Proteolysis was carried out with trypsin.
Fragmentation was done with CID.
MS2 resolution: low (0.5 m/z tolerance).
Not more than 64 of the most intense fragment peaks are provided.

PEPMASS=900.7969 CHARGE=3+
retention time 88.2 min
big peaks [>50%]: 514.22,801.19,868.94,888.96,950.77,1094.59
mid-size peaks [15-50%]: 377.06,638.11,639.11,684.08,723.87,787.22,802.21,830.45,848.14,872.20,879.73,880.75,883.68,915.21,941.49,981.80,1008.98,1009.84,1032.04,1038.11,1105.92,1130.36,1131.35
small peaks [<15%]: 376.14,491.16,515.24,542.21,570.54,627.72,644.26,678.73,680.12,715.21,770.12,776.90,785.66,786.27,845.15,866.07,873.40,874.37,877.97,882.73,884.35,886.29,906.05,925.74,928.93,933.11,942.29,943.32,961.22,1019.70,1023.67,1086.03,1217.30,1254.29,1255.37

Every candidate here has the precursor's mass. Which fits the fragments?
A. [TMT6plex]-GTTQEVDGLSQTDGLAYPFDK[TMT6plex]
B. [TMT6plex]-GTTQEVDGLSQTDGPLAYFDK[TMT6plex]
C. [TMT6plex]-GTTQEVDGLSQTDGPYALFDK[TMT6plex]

Candidate B, [TMT6plex]-GTTQEVDGLSQTDGPLAYFDK[TMT6plex].

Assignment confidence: 99%
Fragment ions: y1+ at 376.14, y2+ at 491.16, y9++ at 627.72, y3+ at 638.11, y3+ isotope at 639.11, b12++ at 723.87, y12++ at 785.66, y4+ at 801.19, y4+ isotope at 802.21, b6+ at 845.15, y5+ at 872.20, b17-H2O++ at 941.49, b17++ at 950.77, b18++ at 1032.04, b9+ at 1130.36, b9+ isotope at 1131.35, b10+ at 1217.30, y9+ at 1254.29